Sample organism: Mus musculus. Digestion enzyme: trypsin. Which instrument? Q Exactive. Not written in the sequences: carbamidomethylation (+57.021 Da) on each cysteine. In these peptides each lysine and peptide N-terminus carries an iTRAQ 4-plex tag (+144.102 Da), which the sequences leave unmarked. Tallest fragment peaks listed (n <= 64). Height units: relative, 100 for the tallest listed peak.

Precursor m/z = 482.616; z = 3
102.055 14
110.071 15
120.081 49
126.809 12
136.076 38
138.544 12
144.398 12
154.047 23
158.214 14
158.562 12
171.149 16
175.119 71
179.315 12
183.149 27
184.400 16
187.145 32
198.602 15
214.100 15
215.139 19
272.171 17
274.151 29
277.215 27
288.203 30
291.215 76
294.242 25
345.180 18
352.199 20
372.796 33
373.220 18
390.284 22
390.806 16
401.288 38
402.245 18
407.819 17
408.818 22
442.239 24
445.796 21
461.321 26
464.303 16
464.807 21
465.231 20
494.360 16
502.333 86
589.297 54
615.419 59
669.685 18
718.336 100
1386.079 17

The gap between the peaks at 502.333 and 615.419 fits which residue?
The gap comes to 113.086. The residue that fits is leucine or isoleucine (L/I), residue mass 113.084.

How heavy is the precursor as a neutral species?
The neutral mass is 1444.826 Da, from (m/z − 1.00728) × 3.

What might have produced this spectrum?
#1 EVSEEILTILR, probability 0.99

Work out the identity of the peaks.
718.336 -> b5; 502.333 -> y4; 175.119 -> y1; 615.419 -> y5; 589.297 -> b4; 401.288 -> y3; 288.203 -> y2; 274.151 -> b1; 442.239 -> b3-H2O; 373.220 -> b2; 102.055 -> imm(E)